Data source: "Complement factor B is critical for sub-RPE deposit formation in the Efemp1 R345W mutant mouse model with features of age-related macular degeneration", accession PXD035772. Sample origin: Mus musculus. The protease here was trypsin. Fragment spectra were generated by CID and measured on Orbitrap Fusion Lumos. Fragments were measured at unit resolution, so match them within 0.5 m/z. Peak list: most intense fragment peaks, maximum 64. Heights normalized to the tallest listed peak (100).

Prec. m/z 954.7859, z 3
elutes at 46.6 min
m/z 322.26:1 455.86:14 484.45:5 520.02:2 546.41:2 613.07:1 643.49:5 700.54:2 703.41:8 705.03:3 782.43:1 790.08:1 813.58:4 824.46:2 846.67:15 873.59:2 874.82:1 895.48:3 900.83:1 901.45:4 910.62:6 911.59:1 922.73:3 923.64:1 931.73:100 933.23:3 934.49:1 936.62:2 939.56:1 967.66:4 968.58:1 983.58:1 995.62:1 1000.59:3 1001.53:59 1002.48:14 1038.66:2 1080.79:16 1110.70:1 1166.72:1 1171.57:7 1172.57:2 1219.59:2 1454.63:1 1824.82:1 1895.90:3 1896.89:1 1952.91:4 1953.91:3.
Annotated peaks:
* 455.86 = y7++
* 484.45 = y8++
* 546.41 = y3+
* 643.49 = y4+
* 700.54 = y5+
* 703.41 = b5+
* 705.03 = y13++
* 813.58 = y6+
* 846.67 = y16++
* 873.59 = b7+
* 910.62 = y7+
* 911.59 = y7+ isotope
* 922.73 = y18-H2O++
* 931.73 = y18++
* 967.66 = y8+
* 968.58 = y8+ isotope
* 1001.53 = b8+
* 1002.48 = b8+ isotope
* 1038.66 = y9+
* 1080.79 = y21++
* 1171.57 = b10+
* 1172.57 = b10+ isotope
* 1454.63 = b13+
* 1824.82 = b17+
* 1895.90 = b18+
* 1896.89 = b18+ isotope
* 1952.91 = b19+
* 1953.91 = b19+ isotope
ID: (tmt)-GEDGDP(ox)GQP(ox)GP(ox)P(ox)GPSGEAGPP(ox)GPP(ox)GK(tmt) (leaning)
Precursor neutral mass: 2861.336 Da